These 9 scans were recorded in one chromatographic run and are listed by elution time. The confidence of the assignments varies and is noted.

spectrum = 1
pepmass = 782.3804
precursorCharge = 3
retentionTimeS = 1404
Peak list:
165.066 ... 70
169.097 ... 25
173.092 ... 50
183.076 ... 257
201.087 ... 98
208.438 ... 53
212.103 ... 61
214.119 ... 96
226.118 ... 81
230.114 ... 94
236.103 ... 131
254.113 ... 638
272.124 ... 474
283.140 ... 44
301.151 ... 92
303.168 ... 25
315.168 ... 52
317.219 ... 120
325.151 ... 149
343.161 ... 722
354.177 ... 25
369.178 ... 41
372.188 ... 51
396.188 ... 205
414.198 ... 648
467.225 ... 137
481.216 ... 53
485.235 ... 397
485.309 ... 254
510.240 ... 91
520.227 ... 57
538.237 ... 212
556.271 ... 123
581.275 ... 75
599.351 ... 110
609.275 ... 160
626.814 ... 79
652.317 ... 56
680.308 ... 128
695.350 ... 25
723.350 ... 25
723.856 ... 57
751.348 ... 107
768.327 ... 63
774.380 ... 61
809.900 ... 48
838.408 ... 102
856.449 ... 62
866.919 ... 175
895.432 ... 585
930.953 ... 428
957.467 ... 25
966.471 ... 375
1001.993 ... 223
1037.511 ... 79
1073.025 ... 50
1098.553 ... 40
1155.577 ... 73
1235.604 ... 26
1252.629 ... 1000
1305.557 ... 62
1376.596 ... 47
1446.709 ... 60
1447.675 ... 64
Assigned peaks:
mz,ion
169.097,int(PA)
173.092,a2+
183.076,b2-H2O+
201.087,b2+
212.103,int(NP)
214.119,int(AAA)
226.118,int(PAG)
230.114,int(SAA)
254.113,b3-H2O+
272.124,b3+
283.140,int(NPA)
301.151,int(SAAA)
315.168,a4+
317.219,y3+
325.151,b4-H2O+
343.161,b4+
396.188,b5-H2O+
414.198,b5+
467.225,b6-H2O+
485.235,b6+
485.309,y5+
556.271,b7+
599.351,y6+
626.814,y14++
695.350,y15++
723.856,y16++
774.380,y17++
809.900,y18++
838.408,y19++
856.449,y9+
866.919,y20++
895.432,y21++
930.953,y22++
957.467,y23-H2O++
966.471,y23++
1001.993,y24++
1037.511,y25++
1073.025,y26++
1098.553,y12+
1155.577,y13+
1235.604,y14-NH3+
1252.629,y14+
1446.709,y16+
Suggested sequence: [+42.0106]-ASAAAAAGGGATGHPGGGQGAENPAGLK
Estimated probability: 85%
Not ruled out: something else (15%)
Modified residues: acetylation on the N-terminus | Chemical formula: C96H153N33O36 | Intensity explained: 84% | Cleavages seen: 19 of 27 | Protein: Sperm-associated antigen 1 (SPAG1, Q07617) | Order not shown by the fragments: A1-S2, G17-Q19, G20-E22, P24-A25, G26-K28

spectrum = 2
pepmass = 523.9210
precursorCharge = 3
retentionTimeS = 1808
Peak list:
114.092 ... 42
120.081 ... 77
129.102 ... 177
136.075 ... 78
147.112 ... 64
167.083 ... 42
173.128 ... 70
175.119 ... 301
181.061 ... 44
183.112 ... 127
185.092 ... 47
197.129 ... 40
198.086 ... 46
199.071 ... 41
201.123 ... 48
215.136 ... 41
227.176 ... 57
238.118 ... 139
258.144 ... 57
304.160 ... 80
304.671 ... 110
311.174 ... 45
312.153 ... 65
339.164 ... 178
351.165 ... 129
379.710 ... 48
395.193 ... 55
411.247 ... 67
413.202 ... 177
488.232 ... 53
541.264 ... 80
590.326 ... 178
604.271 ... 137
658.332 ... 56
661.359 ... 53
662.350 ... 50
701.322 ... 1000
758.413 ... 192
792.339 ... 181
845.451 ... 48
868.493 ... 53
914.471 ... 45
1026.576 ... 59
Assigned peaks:
mz,ion
173.128,int(SI-CO)
175.119,y1+
183.112,int(SI-H2O)
197.129,b2+
201.123,int(SI)
304.160,y2+
312.153,b3+
351.165,y6++
395.193,b4-H2O+
413.202,b4+
541.264,b5+
604.271,y5+
701.322,y6+
Suggested sequence: [+26.0157]-LGDTQQSIPGNEER
Estimated probability: 85%
Not ruled out: something else (15%)
Modified residues: an acetaldehyde adduct on the N-terminus | Intensity explained: 49% | Cleavages seen: 8 of 13 | Protein: E3 ubiquitin-protein ligase TRIM21 (TRIM21, P19474) | Order not shown by the fragments: L1-G2, Q6-I8, G10-E12

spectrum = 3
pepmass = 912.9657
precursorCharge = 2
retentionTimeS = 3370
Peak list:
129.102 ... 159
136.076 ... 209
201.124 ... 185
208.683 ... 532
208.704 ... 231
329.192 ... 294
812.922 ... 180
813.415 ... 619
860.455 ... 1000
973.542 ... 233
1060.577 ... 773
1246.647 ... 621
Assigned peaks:
mz,ion
136.076,Imm-Y
201.124,int(SL)
329.192,y3+
812.922,y15++
860.455,y8+
973.542,y9+
1060.577,y10+
1246.647,y11+
Suggested sequence: GAAPGSHWSLPYSLAPGR at M+1
Estimated probability: 90%
Modified residues: none | Chemical formula: C83H122N24O23 | Intensity explained: 69% | Cleavages seen: 6 of 17 | Protein: Protein kintoun (DNAAF2, Q9NVR5) | Order not shown by the fragments: G1-A3, P4-H7, P11-A15, P16-R18

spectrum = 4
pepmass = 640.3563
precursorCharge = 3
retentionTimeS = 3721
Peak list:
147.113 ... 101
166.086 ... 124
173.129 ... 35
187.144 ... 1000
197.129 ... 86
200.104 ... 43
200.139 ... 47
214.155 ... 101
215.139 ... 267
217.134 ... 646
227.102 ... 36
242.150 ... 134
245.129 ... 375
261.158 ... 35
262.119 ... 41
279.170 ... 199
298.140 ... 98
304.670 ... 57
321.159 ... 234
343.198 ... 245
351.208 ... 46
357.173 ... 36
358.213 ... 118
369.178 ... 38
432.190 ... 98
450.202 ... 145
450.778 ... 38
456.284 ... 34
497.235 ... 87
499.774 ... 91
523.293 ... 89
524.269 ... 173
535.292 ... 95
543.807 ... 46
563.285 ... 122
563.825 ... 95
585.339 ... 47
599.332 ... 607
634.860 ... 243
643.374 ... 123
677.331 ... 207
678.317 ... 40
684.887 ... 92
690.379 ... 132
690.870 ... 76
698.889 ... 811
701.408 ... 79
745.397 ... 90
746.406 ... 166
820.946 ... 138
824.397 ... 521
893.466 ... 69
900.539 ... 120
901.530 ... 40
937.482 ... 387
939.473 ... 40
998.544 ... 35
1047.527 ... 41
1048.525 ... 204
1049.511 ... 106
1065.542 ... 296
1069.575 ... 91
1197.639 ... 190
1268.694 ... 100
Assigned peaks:
mz,ion
166.086,y1+
200.139,b2+
261.158,y2-H2O+
279.170,y2+
298.140,int(PEA)
358.213,int(PFL)
369.178,int(PEAA)
450.778,b9++
497.235,int(PEAAQ)
523.293,y4+
563.825,b11++
599.332,b12++
634.860,b13++
690.379,b14-NH3++
698.889,b14++
820.946,b16++
900.539,b9+
1197.639,y11-H2O+
1268.694,b13+
Suggested sequence: KAPPRPGPVPEAAQPFLF
Estimated probability: 90%
Modified residues: none | Chemical formula: C92H139N23O22 | Intensity explained: 32% | Cleavages seen: 8 of 17 | Protein: Myosin-14 (MYH14, Q7Z406) | Order not shown by the fragments: K1-A2, P3-V9, P10-E11, P15-F16

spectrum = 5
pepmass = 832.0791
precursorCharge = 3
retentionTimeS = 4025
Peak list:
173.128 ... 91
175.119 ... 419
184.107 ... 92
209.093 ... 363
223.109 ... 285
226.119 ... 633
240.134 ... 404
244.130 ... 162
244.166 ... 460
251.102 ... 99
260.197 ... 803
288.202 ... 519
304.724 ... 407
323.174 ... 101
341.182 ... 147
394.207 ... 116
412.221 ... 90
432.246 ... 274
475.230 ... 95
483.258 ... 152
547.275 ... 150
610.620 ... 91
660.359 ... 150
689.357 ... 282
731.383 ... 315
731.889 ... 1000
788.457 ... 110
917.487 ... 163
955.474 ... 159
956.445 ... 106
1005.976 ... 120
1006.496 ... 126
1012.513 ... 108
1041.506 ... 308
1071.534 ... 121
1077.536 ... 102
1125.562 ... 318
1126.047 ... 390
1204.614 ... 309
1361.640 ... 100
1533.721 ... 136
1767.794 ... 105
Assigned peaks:
mz,ion
226.119,b2-H2O+
240.134,int(PAA)
244.130,b2+
260.197,y2+
323.174,b3-H2O+
341.182,b3+
394.207,b4-H2O+
412.221,b4+
432.246,y4+
483.258,b5+
547.275,y5+
660.359,y6+
788.457,y7+
917.487,y8+
955.474,y17++
1005.976,y18++
1041.506,y19++
1125.562,y21++
1361.640,y11+
1533.721,y13+
Suggested sequence: DKPAATAASFTAEEWEKIDGDIK at M+1
Estimated probability: 99%
Modified residues: none | Chemical formula: C110H169N27O39 | Intensity explained: 44% | Cleavages seen: 13 of 22 | Protein: Sperm-associated antigen 1 (SPAG1, Q07617) | Order not shown by the fragments: D1-K2, A7-F10, T11-A12, E13-W15, G20-D21, I22-K23

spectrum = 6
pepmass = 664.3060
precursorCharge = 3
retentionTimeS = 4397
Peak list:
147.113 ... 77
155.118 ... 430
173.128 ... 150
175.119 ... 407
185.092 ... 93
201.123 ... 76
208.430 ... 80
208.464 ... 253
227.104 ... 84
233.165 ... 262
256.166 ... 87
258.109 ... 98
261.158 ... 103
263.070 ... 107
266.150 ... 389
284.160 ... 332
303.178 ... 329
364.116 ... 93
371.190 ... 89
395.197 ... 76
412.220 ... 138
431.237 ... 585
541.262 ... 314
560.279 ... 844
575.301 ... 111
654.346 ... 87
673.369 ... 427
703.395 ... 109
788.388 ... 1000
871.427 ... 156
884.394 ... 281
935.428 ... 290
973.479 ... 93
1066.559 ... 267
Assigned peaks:
mz,ion
175.119,y1+
256.166,a2+
258.109,int(QE)
263.070,int(M[+15.9949]D)
266.150,b2-H2O+
284.160,b2+
303.178,y2+
364.116,int(TM[+15.9949]D)
371.190,int(QEL)
395.197,b3-NH3+
412.220,b3+
431.237,y3+
541.262,b4+
560.279,y4+
654.346,b5+
673.369,y5+
788.388,y6+
871.427,y7-CH4SO+
884.394,b7+
935.428,y7+
Suggested sequence: [+42.0106]-LQQELDDATM[+15.9949]DLEQQR
Estimated probability: 85%
Not ruled out: something else (15%)
Modified residues: acetylation on the N-terminus and oxidation on M10 | Chemical formula: C80H131N23O34S | Intensity explained: 74% | Cleavages seen: 12 of 15 | Protein: Myosin-14 (MYH14, Q7Z406) | Order not shown by the fragments: L1-Q2, A8-T9

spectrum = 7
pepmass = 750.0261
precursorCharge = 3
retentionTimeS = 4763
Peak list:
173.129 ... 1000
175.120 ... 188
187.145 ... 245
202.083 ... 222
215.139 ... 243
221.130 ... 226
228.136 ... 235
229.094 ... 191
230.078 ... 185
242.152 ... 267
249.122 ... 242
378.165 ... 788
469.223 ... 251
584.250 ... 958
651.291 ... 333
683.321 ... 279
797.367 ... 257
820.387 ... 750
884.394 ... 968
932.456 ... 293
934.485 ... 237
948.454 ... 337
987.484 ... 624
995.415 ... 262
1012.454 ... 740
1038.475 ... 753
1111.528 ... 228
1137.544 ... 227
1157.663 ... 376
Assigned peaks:
mz,ion
173.129,a2+
175.120,y1+
202.083,int(SN)
228.136,int(VQ)
469.223,y3+
584.250,y4+
683.321,y5+
797.367,y6+
884.394,y7+
948.454,y8-CH4SO+
995.415,y8-NH3+
1012.454,y8+
1038.475,b10+
1111.528,y9+
1137.544,b11+
Suggested sequence: SLGSSQSYLDVVQSNVDM[+15.9949]FR
Estimated probability: 90%
Modified residues: oxidation on M18 | Chemical formula: C95H150N26O35S | Intensity explained: 58% | Cleavages seen: 9 of 19 | Protein: Ubiquitin-conjugating enzyme E2 variant 3 (UEVLD, Q8IX04) | Order not shown by the fragments: S1-D10, M18-F19

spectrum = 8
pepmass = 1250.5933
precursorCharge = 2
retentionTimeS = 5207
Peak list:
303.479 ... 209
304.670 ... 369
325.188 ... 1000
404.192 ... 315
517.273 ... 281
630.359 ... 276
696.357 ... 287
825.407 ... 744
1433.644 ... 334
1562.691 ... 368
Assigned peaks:
mz,ion
325.188,b3+
404.192,y3+
517.273,y4+
630.359,y5+
696.357,b6+
825.407,b7+
1433.644,y12+
1562.691,y13+
Suggested sequence: [+26.0157]-LGQLEEELEEEQSNSELLNDR
Estimated probability: 40%
Not ruled out: something else (60%)

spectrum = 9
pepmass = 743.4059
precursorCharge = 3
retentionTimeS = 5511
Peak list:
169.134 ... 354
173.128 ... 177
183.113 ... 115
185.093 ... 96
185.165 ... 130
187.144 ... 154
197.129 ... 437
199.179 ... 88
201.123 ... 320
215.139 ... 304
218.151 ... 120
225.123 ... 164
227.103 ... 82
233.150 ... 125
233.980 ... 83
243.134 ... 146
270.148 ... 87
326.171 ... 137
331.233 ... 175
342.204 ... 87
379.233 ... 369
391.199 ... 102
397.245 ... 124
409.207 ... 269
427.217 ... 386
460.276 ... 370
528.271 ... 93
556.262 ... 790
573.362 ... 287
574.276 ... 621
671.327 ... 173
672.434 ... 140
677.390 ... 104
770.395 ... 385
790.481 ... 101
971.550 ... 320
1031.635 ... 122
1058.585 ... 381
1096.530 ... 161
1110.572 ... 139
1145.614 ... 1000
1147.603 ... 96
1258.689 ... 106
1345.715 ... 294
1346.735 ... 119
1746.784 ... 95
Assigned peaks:
mz,ion
169.134,int(PV-CO)
197.129,int(PV)
201.123,y2-NH3+
215.139,a2+
218.151,y2+
225.123,b2-H2O+
227.103,int(EP)
243.134,b2+
326.171,b3-H2O+
331.233,y3+
342.204,int(VIE)
397.245,int(PVIS)
427.217,b4-H2O+
460.276,y4+
556.262,b5-H2O+
573.362,y5+
574.276,b5+
671.327,b6+
672.434,y6+
770.395,b7+
971.550,y9+
1058.585,y10+
1145.614,y11+
1258.689,y12+
1345.715,y13+
Suggested sequence: [+42.0106]-LSTTEPVISISSNNAVIELAK
Estimated probability: 90%
Modified residues: acetylation on the N-terminus | Chemical formula: C97H166N24O35 | Intensity explained: 73% | Cleavages seen: 14 of 20 | Protein: Protein kintoun (DNAAF2, Q9NVR5) | Order not shown by the fragments: L1-S2, T3-E5, N13-A15, A20-K21

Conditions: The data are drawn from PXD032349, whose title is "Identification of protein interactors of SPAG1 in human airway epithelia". Species of origin: Homo sapiens. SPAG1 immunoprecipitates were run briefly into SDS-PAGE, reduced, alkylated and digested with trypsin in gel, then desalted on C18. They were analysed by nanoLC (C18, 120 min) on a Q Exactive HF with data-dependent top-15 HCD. Cleavage enzyme: trypsin. The fragmentation method was HCD, and the measurements were made on Q Exactive HF.